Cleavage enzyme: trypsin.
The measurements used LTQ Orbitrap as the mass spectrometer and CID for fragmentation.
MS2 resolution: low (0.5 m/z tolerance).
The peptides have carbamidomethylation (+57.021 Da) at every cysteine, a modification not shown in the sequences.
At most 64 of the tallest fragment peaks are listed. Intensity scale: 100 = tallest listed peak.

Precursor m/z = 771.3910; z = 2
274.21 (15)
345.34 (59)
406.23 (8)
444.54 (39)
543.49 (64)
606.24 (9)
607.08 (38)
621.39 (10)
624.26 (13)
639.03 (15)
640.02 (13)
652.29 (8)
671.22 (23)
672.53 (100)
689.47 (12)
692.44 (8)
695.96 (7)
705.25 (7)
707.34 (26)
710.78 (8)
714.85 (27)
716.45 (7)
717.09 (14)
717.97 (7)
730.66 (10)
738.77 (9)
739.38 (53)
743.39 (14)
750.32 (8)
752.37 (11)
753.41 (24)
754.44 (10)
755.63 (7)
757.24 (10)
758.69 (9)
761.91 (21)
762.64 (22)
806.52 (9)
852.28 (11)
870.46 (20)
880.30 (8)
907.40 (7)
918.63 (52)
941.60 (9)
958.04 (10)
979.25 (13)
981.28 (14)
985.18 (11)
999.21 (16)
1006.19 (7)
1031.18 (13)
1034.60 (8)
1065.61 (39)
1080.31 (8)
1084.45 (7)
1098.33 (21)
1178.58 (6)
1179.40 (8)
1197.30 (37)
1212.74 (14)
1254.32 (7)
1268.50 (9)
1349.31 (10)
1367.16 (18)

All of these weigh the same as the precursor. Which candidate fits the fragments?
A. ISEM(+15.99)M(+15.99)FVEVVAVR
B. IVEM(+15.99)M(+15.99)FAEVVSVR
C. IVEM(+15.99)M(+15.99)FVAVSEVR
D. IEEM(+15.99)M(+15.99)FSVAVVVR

Chosen: A (ISEM(+15.99)M(+15.99)FVEVVAVR). For the b and y ions, the match counts are 17 for A, 3 for B, 3 for C and 5 for D.

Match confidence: 99%
Ions assigned:
ion	m/z
y2	274.21
y3	345.34
y4	444.54
y5	543.49
y6	672.53
y8	918.63
y9	1065.61
y10	1212.74
y10^2	607.08
y12^2	714.85
b5	624.26
b7	870.46
b11	1268.50
b5-H2O	606.24
b6-H2O	753.41
a6	743.39
prec-H2O^2	762.64
b6-H2O+i	754.44